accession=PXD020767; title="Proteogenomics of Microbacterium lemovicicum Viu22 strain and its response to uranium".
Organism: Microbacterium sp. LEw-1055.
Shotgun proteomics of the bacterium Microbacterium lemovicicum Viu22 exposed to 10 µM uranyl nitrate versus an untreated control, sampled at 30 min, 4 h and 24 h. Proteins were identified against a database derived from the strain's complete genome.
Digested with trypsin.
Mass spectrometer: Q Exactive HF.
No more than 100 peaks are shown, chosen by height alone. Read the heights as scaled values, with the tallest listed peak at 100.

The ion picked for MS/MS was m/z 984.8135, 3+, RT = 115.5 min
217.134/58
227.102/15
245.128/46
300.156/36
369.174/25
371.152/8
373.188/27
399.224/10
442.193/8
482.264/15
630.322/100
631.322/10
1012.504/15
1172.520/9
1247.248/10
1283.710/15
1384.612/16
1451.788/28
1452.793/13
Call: DAIVLSLPFQPVC[+57.0215]QPDC[+57.0215]PGLDPATGER - 60%
Neutral mass: 2951.419 Da
Peaks accounted for: 630.322 y6+, 1012.504 y10+, 1172.520 y11+, 1384.612 y13+, 300.156 b3+, 399.224 b4+, 217.134 int PF-CO, 245.128 int PF, 373.188 int PFQ, 631.322 y6+ isotope